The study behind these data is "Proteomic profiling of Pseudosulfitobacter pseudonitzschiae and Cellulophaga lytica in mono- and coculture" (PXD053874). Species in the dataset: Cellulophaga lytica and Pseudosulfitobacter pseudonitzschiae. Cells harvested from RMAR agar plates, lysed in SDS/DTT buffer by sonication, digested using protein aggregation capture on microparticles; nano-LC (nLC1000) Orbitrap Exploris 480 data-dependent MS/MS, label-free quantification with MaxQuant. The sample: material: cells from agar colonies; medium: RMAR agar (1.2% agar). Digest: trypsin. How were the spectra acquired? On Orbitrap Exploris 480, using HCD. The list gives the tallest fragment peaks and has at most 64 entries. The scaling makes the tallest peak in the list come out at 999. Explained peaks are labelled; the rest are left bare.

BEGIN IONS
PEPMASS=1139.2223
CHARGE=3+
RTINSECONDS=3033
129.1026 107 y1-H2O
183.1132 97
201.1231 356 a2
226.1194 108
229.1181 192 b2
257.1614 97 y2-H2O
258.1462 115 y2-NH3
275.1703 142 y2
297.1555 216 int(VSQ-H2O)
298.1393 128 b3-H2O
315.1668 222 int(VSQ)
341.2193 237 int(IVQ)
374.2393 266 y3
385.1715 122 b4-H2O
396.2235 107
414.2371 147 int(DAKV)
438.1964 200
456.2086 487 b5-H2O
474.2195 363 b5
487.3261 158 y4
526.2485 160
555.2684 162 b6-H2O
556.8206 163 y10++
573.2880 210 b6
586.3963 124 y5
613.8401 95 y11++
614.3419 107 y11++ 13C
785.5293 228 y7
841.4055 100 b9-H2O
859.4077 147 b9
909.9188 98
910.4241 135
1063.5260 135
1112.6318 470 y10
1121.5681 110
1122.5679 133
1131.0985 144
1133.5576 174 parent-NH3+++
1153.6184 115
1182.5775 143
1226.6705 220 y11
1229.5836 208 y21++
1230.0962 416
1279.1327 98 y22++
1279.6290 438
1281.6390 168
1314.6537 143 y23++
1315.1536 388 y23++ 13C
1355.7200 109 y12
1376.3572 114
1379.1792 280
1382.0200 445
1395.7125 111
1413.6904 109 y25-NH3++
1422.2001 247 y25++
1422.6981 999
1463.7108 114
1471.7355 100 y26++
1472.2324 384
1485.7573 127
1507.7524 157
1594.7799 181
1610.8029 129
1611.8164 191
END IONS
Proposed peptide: EVSSAVSQAVSEMLTNYLEENPDDAKVIVQK + a sodium ion in place of a proton (+21.982 Da) (site open)
Match confidence: 40%
Close rivals: none close
Precursor neutral mass: 3414.645 Da